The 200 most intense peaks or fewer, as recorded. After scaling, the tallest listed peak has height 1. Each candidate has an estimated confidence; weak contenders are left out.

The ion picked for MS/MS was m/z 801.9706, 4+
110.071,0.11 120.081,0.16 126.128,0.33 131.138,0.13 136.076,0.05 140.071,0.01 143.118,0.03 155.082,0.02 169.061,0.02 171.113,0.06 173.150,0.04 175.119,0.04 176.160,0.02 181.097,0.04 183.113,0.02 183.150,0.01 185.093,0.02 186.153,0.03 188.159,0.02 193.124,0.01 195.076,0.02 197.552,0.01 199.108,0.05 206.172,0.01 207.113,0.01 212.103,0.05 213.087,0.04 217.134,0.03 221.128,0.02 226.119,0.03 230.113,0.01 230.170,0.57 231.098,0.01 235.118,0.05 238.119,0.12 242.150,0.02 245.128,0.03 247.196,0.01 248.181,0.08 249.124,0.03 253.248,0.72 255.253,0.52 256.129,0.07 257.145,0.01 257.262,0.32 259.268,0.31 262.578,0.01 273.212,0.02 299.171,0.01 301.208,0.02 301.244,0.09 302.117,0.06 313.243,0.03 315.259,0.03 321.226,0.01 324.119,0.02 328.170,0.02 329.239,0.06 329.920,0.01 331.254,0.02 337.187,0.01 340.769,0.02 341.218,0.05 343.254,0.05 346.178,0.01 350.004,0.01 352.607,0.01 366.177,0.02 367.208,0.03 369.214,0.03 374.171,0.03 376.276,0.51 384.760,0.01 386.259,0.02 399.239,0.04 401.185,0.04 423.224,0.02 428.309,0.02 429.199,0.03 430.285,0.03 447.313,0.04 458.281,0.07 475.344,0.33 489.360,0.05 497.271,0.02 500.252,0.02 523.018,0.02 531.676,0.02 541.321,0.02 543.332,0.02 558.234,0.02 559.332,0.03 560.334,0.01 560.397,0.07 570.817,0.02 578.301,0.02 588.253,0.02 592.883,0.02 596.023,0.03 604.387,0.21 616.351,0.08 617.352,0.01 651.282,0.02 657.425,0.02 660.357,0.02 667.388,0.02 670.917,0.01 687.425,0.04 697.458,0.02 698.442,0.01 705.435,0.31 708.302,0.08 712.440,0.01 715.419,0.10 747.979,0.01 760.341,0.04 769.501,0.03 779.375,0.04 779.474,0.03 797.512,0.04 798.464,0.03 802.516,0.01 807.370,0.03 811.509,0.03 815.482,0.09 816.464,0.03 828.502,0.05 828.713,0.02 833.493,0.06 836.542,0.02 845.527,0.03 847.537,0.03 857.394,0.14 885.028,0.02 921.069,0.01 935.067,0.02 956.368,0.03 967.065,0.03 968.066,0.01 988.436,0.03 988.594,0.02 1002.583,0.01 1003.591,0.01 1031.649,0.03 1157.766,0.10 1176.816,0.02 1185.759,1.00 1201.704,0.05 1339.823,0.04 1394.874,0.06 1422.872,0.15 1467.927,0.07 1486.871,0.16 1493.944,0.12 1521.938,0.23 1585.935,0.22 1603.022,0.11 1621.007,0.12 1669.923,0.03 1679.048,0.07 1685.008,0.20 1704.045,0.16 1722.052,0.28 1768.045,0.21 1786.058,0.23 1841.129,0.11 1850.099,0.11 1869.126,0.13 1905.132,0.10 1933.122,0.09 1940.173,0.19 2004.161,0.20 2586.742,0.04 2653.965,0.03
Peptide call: (tmt)-VETGVIK(tmt)PGM(ox)VVTFAPTGLQTEVK(tmt) (confidence 98%)
Molecular formula: C137[13C]12H249N30[15N]3O41S; Error: +2.6 ppm; Bonds covered: 20 of 23; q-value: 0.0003; Stretches of unproven order: P8-G9, P16-T17, G18-L19
Peaks accounted for: immonium F = 120.081, reporter = 126.128, reporter = 131.138, int. GL-CO = 143.118, int. PG = 155.082, int. GL = 171.113, int. PT-H2O = 181.097, int. PT = 199.108, int. QT-H2O = 212.103, int. ET-H2O = 213.087, int. TF-CO = 221.128, int. QT = 230.113, whole tag = 230.170, int. ET = 231.098, int. PTG-H2O = 238.119, int. LQ = 242.150, int. TF = 249.124, int. PTG = 256.129, int. GLQ = 299.171, a1 = 301.244, int. PGM(ox) = 302.117, b1 = 329.239, int. M(ox)VV = 346.178, int. PTGL = 369.214, y1 = 376.276, int. PGM(ox)V = 401.185, a2 = 430.285, b2 = 458.281, y2 = 475.344, int. PTGLQ = 497.271, int. PGM(ox)VV = 500.252, b3-H2O = 541.321, b3 = 559.332, b3 13C = 560.334, y3 = 604.387, b4 = 616.351, b4 13C = 617.352, y4-H2O = 687.425, y4 = 705.435, b5 = 715.419, y5-H2O = 815.482, y5-NH3 = 816.464, b6 = 828.502, y5 = 833.493, b14++ = 967.065, b15++ = 1002.583, y7 = 1003.591, a7 = 1157.766, b7 = 1185.759, y9 = 1201.704, b9 = 1339.823, b10-CH4SO = 1422.872, b10 = 1486.871, b11-CH4SO = 1521.938, b11 = 1585.935, b12-CH4SO = 1621.007, b12 = 1685.008, b13-CH4SO = 1722.052, b13-H2O = 1768.045, b13 = 1786.058, b14-CH4SO = 1869.126, a14 = 1905.132, b14 = 1933.122, b15-CH4SO = 1940.173, b15 = 2004.161

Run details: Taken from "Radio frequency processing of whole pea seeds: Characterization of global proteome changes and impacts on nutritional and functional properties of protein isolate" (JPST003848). The analysed material came from Lathyrus oleraceus subsp. oleraceus. Sample details: material: seed protein isolate. Enzyme used for proteolysis: trypsin. Instrument | Q Exactive.